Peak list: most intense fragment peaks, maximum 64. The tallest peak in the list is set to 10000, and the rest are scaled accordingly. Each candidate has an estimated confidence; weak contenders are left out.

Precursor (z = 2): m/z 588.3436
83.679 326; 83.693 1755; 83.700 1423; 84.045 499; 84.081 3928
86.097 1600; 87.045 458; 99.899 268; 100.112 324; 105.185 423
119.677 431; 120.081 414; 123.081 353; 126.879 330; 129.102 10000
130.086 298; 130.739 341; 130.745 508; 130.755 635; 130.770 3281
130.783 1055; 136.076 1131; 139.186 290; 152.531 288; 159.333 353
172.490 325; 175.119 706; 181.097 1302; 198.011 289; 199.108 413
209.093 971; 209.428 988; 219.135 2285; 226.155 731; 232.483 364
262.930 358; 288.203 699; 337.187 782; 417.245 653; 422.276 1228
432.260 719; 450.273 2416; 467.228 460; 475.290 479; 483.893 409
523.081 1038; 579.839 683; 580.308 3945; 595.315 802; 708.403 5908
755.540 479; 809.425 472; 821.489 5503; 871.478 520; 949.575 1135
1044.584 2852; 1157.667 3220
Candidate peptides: {"EPKLKYERL": 0.99}
PTMs: none
Monoisotopic mass: 1174.6710 Da
Share of listed intensity explained: 45%
Backbone bonds with an ion: 7 of 8
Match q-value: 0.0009
Neutral mass: 1174.673 Da
Peak identities:
83.679 326 none; 83.693 1755 none; 83.700 1423 none; 84.045 499 imm. E-H2O; 84.081 3928 imm. K-NH3
86.097 1600 imm. L/I; 87.045 458 none; 99.899 268 none; 100.112 324 none; 105.185 423 none
119.677 431 none; 120.081 414 none; 123.081 353 none; 126.879 330 none; 129.102 10000 none
130.086 298 none; 130.739 341 none; 130.745 508 none; 130.755 635 none; 130.770 3281 none
130.783 1055 none; 136.076 1131 imm. Y; 139.186 290 none; 152.531 288 none; 159.333 353 none
172.490 325 none; 175.119 706 none; 181.097 1302 none; 198.011 289 none; 199.108 413 a2
209.093 971 b2-H2O; 209.428 988 none; 219.135 2285 none; 226.155 731 none; 232.483 364 none
262.930 358 none; 288.203 699 y2; 337.187 782 b3-H2O; 417.245 653 y3; 422.276 1228 none
432.260 719 none; 450.273 2416 b4-H2O; 467.228 460 none; 475.290 479 y7++; 483.893 409 none
523.081 1038 none; 579.839 683 none; 580.308 3945 y4; 595.315 802 none; 708.403 5908 y5
755.540 479 none; 809.425 472 none; 821.489 5503 y6; 871.478 520 none; 949.575 1135 y7
1044.584 2852 b8; 1157.667 3220 none

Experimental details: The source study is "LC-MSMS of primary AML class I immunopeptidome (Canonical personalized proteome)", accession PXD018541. Taxon: Homo sapiens. Conditions of this sample: material: leukemic blasts; clinical group: acute myeloid leukemia; extract: MHC class I peptides. The spectra come from peptides that were not subjected to protease digestion. Instrument: Q Exactive HF.